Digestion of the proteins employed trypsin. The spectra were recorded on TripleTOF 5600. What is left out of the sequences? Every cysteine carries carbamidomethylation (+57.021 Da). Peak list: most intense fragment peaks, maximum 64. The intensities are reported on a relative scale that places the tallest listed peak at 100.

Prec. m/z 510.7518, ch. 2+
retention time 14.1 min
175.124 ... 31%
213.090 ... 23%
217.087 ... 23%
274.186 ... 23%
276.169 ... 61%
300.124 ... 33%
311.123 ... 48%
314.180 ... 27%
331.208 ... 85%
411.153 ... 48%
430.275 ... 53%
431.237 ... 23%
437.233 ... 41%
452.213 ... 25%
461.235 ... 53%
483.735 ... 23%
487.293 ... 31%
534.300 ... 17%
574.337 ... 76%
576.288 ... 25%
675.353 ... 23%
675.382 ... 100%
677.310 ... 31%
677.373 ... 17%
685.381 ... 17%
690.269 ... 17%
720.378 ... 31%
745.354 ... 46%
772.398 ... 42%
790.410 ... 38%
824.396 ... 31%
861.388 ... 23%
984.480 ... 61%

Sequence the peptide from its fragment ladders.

The neutral mass calculated from the precursor m/z 510.7518 and charge 2+ is 1019.489 Da.

y ions in order from the C-terminus, measured from water plus a proton (19.018):
y1 175.124: +156.106 = R
y2 274.186: +99.062 = V
y3 331.208: +57.022 = G
y4 430.275: +99.067 = V
y5 487.293: +57.018 = G
y6 574.337: +87.044 = S
y7 675.382: +101.045 = T
y8 790.410: +115.028 = D
End of the y ladder to MH+: 230.09 = possibly E + T

What the steps support is <230.09>DTSGVGVR; they leave the rest open.

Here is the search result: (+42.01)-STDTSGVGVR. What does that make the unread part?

(+42.01)-ST weighs 230.090, for the gap of 230.09.
Peptide mass: 1019.488 Da (calculated).

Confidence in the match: 99%
Annotated peaks:
y7: 675.382
y3: 331.208
y6: 574.337
y4: 430.275
y8-H2O: 772.398
y9-H2O 2+: 437.233
y8: 790.410
y1: 175.124
y5: 487.293
y3-NH3: 314.180
y2: 274.186
b2-H2O: 213.090
b7: 690.269